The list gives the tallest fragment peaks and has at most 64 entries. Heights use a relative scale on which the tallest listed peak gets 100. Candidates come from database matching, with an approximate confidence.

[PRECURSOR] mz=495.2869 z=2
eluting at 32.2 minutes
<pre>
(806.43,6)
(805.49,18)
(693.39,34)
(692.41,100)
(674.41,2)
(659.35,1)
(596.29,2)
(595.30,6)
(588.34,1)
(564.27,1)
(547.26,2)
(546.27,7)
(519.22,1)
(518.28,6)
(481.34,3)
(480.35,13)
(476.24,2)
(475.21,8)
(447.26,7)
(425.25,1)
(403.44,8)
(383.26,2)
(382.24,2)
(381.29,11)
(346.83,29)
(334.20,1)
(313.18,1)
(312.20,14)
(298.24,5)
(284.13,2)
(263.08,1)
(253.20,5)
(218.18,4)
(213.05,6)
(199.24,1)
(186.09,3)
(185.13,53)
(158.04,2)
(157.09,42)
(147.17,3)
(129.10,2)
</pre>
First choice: ALIPDVYAK
Certainty: 0.99
PTMs: none; Chemical formula: C47H76N10O13; Error: -0.1 ppm; Intensity explained: 81%; Bonds covered: 7 of 8; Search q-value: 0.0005; From protein: Propeptide PepSY amd peptidase M4 (Ccel_1339, B8I195); Residues: 396-404
Annotation: 129.10 y1-H2O, 147.17 y1, 157.09 a2, 185.13 b2, 218.18 y2, 298.24 b3, 346.83 y6++, 381.29 y3, 382.24 y3 M+1, 403.44 y7++, 480.35 y4, 481.34 y4 M+1, 595.30 y5, 596.29 y5 M+1, 692.41 y6, 693.39 y6 M+1, 805.49 y7, 806.43 y7 M+1

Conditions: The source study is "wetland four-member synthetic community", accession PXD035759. Conditions of this sample: organism: Ruminiclostridium cellulolyticum + Desulfovibrio vulgaris + Methanospirillum hungatei + Methanosaeta concilii; strain: H10 + Hildenborough + JF-1 + GP6; material: cells (quad-culture cell pellet); medium: modified VM medium with 10 g/L cellulose. Digestion: trypsin. MS2 spectra: HCD, acquired on LTQ Orbitrap Elite. MS2 resolution: low (0.5 m/z tolerance).